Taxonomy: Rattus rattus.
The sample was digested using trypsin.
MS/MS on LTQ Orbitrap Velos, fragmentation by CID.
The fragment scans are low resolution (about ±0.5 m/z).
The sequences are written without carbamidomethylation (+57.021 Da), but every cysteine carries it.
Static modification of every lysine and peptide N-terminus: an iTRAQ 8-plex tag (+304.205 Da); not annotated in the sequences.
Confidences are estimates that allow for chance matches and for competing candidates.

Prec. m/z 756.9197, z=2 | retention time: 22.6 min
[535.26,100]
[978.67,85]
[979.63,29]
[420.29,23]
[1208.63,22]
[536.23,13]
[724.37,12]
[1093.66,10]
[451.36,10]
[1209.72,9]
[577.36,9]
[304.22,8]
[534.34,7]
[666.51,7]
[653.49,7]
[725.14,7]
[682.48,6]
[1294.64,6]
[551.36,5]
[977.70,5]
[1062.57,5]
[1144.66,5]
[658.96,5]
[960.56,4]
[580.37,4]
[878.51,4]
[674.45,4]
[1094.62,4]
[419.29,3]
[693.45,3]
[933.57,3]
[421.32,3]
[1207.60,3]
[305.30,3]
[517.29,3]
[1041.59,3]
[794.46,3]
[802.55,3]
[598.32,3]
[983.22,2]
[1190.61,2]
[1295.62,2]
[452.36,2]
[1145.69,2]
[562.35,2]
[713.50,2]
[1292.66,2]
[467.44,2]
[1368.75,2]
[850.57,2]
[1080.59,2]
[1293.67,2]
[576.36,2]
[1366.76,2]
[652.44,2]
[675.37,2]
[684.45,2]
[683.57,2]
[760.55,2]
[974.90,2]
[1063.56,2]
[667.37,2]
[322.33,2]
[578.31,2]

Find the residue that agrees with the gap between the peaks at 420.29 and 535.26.
A residue mass of 115.03, that of aspartate (D), matches the observed gap of 114.97.

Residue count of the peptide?
8 residues long.

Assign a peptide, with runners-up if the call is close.
DDPSTIEK [99%]

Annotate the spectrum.
420.29 b1, 421.32 b1 isotope, 451.36 y1, 452.36 y1 isotope, 517.29 b2-H2O, 535.26 b2, 536.23 b2 isotope, 562.35 y2-H2O, 580.37 y2, 693.45 y3, 794.46 y4, 802.55 b5-H2O, 933.57 b6, 960.56 y6-H2O, 978.67 y6, 979.63 y6 isotope, 1062.57 b7, 1063.56 b7 isotope, 1093.66 y7, 1094.62 y7 isotope